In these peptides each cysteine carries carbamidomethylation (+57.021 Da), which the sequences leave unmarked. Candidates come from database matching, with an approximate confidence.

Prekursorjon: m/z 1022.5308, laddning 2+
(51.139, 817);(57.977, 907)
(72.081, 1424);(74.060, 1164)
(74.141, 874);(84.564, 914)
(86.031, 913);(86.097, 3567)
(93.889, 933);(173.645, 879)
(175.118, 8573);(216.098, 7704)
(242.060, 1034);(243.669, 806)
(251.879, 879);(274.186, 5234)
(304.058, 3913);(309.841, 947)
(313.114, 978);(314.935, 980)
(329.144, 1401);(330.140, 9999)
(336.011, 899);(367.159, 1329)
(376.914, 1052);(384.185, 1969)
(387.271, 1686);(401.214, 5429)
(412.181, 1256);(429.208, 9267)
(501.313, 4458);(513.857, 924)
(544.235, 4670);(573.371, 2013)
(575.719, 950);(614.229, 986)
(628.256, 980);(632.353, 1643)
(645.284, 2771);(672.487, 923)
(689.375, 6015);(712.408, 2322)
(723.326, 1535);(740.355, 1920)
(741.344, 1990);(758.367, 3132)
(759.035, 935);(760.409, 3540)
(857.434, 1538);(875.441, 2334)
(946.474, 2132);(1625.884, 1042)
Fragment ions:
  72.08 imm V
  74.06 a1
  86.10 imm L/I
  175.12 y1
  216.10 b2
  274.19 y2
  313.11 b3-NH3
  329.14 NVD internal
  330.14 b3
  387.27 y3
  401.21 a4
  412.18 b4-NH3
  429.21 b4
  501.31 y4
  544.24 b5
  628.26 b6-NH3
  632.35 y5
  645.28 b6
  689.38 y6
  740.36 b7-H2O
  741.34 b7-NH3
  758.37 b7
  760.41 y7
  857.43 b8
  875.44 y8
  946.47 y9
Proposed peptide: TNNVDTLVQLADAGMNIVR
Confidence: 99%
Monoisotopic mass: 2043.0419 Da
Matched intensity: 75%
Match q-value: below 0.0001
Protein match: Pyruvate kinase (CNAG_01820, J9VX99)
Position in protein: 85-103
Neutral mass: 2043.047 Da
Stretches of unproven order: T1-N2, Q9-L10

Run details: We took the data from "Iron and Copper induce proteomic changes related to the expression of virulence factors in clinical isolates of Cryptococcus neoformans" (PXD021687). Sample: Cryptococcus neoformans VNI. Sample details: strain: clinical isolate 2807 (VNI); material: cytoplasmic protein extract of yeast cells; medium: minimal medium. The protein sample was treated with trypsin for digestion. Instrument | Q Exactive HF.